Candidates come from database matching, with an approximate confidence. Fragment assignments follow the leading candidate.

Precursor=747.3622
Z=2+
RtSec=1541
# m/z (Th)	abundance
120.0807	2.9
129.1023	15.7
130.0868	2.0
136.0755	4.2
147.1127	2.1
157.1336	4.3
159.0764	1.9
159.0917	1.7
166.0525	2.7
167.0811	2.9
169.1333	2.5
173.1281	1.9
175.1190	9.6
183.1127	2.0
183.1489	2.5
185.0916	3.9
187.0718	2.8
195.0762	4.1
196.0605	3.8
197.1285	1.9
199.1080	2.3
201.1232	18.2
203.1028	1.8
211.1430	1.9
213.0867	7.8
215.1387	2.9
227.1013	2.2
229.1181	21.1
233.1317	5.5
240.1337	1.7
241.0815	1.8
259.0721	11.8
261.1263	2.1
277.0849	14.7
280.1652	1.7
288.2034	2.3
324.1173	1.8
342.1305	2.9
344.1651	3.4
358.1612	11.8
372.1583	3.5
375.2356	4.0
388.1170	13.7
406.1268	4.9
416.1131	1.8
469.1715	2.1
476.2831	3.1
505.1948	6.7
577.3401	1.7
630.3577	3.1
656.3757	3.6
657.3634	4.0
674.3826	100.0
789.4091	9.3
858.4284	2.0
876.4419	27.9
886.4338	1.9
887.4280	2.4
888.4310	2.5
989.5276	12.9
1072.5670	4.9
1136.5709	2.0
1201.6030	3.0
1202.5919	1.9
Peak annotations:
  175.1190 y1 +R
  288.2034 y2 +I
  375.2356 y3 +S
  476.2831 y4 +T
  674.3826 y6 +PT
  789.4091 y7 +D
  876.4419 y8 +S
  989.5276 y9 +I
  1136.5709 y10 +M[+15.9949]
  229.1181 b2 +VE
  358.1612 b3 +E
  505.1948 b4 +M[+15.9949]
  656.3757 y6-H2O
  657.3634 y6-NH3
  858.4284 y8-H2O
  1072.5670 y10-CH4SO
  1201.6030 y11-CH4SO
  201.1232 a2
  185.0916 internal-DP-CO
  199.1080 internal-PT
  203.1028 internal-TT
  213.0867 internal-DP
  233.1317 internal-M[+15.9949]I-CO
  261.1263 internal-M[+15.9949]I
  277.0849 internal-EM[+15.9949]
  388.1170 internal-EEM[+15.9949]-H2O
  406.1268 internal-EEM[+15.9949]
Peptide: VEEM[+15.9949]ISDPTTSIR - very strong
Theoretical neutral mass: 1492.7079 Da
Error: +1.3 ppm
Bond coverage: 10 of 12
Observed mass: 1492.710 Da

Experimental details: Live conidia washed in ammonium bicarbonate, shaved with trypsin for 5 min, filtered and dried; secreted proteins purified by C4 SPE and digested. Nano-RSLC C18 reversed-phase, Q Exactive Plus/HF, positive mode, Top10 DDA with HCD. The sample: organism: Alternaria alternata; material: resting conidia. Digest: trypsin.